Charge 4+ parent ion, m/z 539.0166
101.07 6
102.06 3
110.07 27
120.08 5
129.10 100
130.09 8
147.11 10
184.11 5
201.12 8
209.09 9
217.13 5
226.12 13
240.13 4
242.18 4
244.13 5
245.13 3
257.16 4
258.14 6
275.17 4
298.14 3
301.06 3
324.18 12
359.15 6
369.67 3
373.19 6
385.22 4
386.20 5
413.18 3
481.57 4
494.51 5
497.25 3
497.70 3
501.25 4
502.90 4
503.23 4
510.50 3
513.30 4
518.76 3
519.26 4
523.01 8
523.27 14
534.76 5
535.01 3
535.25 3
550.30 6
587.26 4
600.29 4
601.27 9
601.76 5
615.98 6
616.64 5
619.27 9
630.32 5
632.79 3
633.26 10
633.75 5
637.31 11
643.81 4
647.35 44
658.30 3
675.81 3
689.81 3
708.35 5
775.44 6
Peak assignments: [(147.11, "y1"), (275.17, "y2"), (550.30, "y4"), (647.35, "y5"), (324.18, "y5^2"), (775.44, "y6"), (513.30, "y8^2"), (708.35, "y11^2"), (637.31, "y15^3"), (244.13, "b2"), (359.15, "b3"), (601.27, "b5"), (369.67, "b6^2"), (633.26, "b10^2"), (689.81, "b11^2"), (502.90, "b12^3"), (129.10, "y1-18"), (130.09, "y1-17"), (257.16, "y2-18"), (258.14, "y2-17"), (385.22, "y3-18"), (386.20, "y3-17"), (630.32, "y5-17"), (226.12, "b2-18"), (523.01, "p-64^4"), (534.76, "p-17^4"), (217.13, "internal PF-28"), (242.18, "internal LK"), (245.13, "internal PF"), (373.19, "internal PFQ"), (501.25, "internal PFQQ"), (101.07, "immonium Q"), (102.06, "immonium E"), (110.07, "immonium H"), (120.08, "immonium F"), (503.23, "b12^3 iso1"), (523.27, "p-64^4 iso1"), (535.01, "p-17^4 iso1")]
Shortlist: {"DKDLEHM[Oxidation]ENHLKPFQQK": "high, 99%"}
Molecular formula: C93H145N27O30S | Calculated monoisotopic mass: 2152.0371 Da | Error: +0.1 ppm | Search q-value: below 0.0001 | Species: Marchantia polymorpha | Order not fixed by the main ion series: D1-K2, L4-E5, M7-N9, F14-Q15

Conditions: The sample analysed here came from Marchantia polymorpha. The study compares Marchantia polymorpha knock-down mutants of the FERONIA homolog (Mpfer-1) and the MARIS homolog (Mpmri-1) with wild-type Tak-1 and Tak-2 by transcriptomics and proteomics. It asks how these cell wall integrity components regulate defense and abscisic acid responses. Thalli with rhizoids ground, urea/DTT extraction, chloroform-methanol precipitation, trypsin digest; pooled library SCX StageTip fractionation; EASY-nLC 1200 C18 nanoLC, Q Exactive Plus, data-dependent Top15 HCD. Protease for the digest: trypsin. Spectra were acquired by HCD fragmentation; the instrument was Q Exactive Plus.